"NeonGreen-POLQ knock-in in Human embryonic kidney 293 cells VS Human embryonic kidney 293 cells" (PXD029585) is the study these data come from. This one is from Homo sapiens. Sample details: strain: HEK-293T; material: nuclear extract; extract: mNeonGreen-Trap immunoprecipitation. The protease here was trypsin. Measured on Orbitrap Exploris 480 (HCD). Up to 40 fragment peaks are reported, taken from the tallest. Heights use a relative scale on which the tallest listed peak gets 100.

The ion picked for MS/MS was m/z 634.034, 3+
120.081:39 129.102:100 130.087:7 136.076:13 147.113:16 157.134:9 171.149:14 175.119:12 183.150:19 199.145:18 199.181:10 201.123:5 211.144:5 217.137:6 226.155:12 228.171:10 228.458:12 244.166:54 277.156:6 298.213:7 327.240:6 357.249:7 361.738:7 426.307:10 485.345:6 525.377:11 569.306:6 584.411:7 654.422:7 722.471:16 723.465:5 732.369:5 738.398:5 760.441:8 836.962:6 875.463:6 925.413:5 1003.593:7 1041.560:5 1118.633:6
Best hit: KVVVVEQN[Deamidated]GSFQVKIPK, 98%
Mods: deamidation on N8
Molecular formula: C87H146N22O25
Monoisotopic mass: 1899.0829 Da
Matched intensity: 70%
Backbone bonds with an ion: 13 of 16
Organism: Homo sapiens
Observed mass: 1899.080 Da
Order not shown by the fragments: K1-V2, G9-S10, F11-Q12
Fragment matches: imm F 120.081; y1-H2O 129.102; y1-NH3 130.087; y1 147.113; internal VV-CO 171.149; internal VV 199.145; b2-NH3 211.144; y2-H2O 226.155; b2 228.171; y2 244.166; internal VVV 298.213; b3 327.240; y3 357.249; b4 426.307; y4 485.345; b5 525.377; y5 584.411; b6 654.422; y15 2+ 836.962; y9 1003.593; b10 1041.560; y10 1118.633